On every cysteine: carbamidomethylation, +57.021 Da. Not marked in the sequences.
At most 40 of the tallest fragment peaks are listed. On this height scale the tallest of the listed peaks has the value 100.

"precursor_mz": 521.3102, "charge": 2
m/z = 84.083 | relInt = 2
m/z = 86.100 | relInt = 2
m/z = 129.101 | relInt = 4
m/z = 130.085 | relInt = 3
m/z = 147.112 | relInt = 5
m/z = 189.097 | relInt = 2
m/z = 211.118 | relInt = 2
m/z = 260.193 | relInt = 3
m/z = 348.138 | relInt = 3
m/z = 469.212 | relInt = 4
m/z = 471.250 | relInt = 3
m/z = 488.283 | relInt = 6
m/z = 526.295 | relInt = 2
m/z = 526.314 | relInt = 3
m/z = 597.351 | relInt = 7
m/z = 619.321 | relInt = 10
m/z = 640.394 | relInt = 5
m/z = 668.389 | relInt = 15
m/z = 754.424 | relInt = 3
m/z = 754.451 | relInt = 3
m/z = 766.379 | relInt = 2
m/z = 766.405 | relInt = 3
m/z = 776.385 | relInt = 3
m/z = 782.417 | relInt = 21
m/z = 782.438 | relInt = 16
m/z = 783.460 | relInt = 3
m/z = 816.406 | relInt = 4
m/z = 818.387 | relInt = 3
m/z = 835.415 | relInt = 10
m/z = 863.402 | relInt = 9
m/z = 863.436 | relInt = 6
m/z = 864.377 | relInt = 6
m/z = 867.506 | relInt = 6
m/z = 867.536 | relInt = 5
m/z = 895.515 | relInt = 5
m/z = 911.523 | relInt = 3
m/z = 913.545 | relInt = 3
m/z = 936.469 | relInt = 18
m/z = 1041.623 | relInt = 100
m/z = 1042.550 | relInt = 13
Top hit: ARANLAANLK
Probability correct: 99%
Modified residues: none; Monoisotopic mass: 1040.6091 Da; Share of listed intensity explained: 54%; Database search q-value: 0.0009; Protein: LPP20 lipoprotein (lpp20, P0A0V0); Organism: Helicobacter pylori; Precursor neutral mass: 1040.606 Da
Ion assignments: [(1041.623, "p"), (782.417, "b8"), (668.389, "b7"), (597.351, "b6"), (895.515, "b9"), (147.112, "y1"), (640.394, "a7"), (129.101, "y1-H2O"), (526.314, "b5"), (260.193, "y2"), (130.085, "y1-NH3"), (211.118, "b2-NH3"), (84.083, "immonium K-NH3")]

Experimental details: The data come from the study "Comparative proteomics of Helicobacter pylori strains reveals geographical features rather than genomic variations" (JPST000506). Recorded for this sample: organism: Helicobacter pylori. Digestion was done with trypsin.